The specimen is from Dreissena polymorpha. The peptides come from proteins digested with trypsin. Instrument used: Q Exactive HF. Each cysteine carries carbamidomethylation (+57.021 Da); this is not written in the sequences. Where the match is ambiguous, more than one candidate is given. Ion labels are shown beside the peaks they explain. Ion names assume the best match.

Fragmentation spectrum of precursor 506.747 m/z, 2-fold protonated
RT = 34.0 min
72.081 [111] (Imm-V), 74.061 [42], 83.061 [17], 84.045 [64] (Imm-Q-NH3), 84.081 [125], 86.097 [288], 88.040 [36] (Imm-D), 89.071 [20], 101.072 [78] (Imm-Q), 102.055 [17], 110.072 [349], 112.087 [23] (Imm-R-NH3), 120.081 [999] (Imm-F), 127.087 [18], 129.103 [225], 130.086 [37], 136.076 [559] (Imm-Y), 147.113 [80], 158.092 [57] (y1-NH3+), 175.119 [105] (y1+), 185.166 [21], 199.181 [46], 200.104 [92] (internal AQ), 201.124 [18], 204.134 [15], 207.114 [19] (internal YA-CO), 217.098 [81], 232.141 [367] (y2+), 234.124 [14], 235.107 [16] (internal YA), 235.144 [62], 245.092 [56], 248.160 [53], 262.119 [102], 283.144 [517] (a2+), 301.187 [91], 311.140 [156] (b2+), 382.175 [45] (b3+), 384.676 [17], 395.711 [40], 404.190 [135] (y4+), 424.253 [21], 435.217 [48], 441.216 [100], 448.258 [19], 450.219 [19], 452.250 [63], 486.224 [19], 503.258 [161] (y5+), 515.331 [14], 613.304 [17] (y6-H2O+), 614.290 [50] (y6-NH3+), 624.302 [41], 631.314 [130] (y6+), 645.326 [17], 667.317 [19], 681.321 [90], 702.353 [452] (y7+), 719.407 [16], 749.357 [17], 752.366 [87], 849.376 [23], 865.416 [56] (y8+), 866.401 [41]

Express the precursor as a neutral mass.
1011.479 Da, which is the difference m/z − 1.00728 multiplied by 2.

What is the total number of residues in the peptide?
Peptide length = 9 residues.

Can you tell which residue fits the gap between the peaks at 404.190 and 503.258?
The gap amounts to 99.068; the matching residue is valine (V) at residue mass 99.068.

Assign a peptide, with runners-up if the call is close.
  FYAQVGDGR | 99%
Probably mixed in: FNAGGDGFTK (2+, m/z 507.24): y1+ 147.113, y2+ 248.160, b2+ 262.119, y4+ 452.250, y6+ 624.302, y7+ 681.321, y9+ 866.401